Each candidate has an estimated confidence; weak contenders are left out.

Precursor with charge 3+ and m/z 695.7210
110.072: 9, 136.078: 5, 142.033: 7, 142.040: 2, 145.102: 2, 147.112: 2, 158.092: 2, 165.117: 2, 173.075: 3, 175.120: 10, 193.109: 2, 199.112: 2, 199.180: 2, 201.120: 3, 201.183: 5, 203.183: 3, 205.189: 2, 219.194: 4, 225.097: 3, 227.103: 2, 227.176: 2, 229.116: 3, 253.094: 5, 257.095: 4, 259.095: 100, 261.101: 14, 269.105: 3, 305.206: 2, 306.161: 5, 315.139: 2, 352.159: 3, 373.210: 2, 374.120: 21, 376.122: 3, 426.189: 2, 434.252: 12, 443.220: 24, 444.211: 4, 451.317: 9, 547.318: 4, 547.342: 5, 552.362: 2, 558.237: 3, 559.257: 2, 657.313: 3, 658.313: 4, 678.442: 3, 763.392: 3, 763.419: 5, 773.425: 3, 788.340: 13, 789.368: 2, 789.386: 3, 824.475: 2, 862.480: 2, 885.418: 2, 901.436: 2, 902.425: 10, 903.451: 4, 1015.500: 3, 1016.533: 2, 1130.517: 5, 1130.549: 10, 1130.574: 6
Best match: [iTRAQ8plex]-ELPETFGDLTNLK[iTRAQ8plex] (70%) or [iTRAQ8plex]-EITDVLDAVGNTTK[iTRAQ8plex] at M+1 (15%)
Measured neutral mass: 2084.141 Da
Ions assigned for the first candidate: y1 at 451.317, y3 at 678.442, b1 at 434.252, b2 at 547.342, b4 at 773.425

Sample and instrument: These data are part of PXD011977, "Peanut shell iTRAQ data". Origin (species): Arachis hypogaea. Enzymatic digestion was performed using trypsin. Note that the instrument was TripleTOF 5600.